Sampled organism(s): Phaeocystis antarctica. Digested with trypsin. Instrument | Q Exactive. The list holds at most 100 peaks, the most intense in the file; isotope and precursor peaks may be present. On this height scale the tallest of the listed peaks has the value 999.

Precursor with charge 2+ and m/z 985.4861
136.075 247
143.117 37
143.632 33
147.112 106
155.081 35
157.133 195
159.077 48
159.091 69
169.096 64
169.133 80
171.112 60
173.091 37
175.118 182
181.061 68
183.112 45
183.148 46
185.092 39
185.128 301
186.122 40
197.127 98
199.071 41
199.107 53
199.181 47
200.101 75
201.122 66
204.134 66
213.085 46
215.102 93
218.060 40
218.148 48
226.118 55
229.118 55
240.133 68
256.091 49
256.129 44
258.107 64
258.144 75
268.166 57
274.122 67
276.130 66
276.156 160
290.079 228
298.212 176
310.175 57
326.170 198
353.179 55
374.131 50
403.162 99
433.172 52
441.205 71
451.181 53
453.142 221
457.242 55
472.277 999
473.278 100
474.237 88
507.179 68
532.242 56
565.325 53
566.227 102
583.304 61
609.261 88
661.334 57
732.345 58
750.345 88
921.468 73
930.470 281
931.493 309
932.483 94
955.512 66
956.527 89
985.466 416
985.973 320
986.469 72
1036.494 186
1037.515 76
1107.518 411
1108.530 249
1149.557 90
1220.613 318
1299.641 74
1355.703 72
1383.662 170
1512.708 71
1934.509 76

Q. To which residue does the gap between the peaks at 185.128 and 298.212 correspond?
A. The observed gap, 113.084, agrees with the residue mass of leucine or isoleucine (L/I), 113.084.

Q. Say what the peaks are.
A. 147.112 (y1 +K), 276.156 (y2 +E), 472.277 (y4 +PV), 921.468 (y8), 1036.494 (y9 +D), 1107.518 (y10 +A), 1220.613 (y11 +I), 1383.662 (y12 +Y), 1512.708 (y13 +E), 185.128 (b2 +AL), 298.212 (b3 +L), 750.345 (b6 +C[Carbamidomethyl]EY), 258.144 (y2-H2O), 583.304 (y5-NH3), 732.345 (b6-H2O), 157.133 (a2), 159.077 (int(TG)), 169.133 (int(PV-CO)), 197.127 (int(PV)), 201.122 (int(VE-CO)), 226.118 (int(QP)), 229.118 (int(VE)), 274.122 (int(LC[Carbamidomethyl])), 290.079 (int(C[Carbamidomethyl]E)), 326.170 (int(PVE)), 403.162 (int(LC[Carbamidomethyl]E)), 451.181 (int(ADYT)), 453.142 (int(C[Carbamidomethyl]EY)), 566.227 (int(LC[Carbamidomethyl]EY)), 136.075 (Imm-Y), 473.278 (y4 13C), 1108.530 (y10 13C)

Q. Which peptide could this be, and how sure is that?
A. ALLC[Carbamidomethyl]EYIADYTGQPVEK
How sure: very strong, 99%
Could also be: none in contention

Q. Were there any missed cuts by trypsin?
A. Missed cleavages: none.

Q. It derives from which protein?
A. ATP-dependent Clp protease proteolytic subunit (PANT1444_LOCUS13481, A0A7S0EWF6), residues 208 to 224.

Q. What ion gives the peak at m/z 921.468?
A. mz=921.468; ion=y8; description=the last 8 residues (YTGQPVEK), charge 1+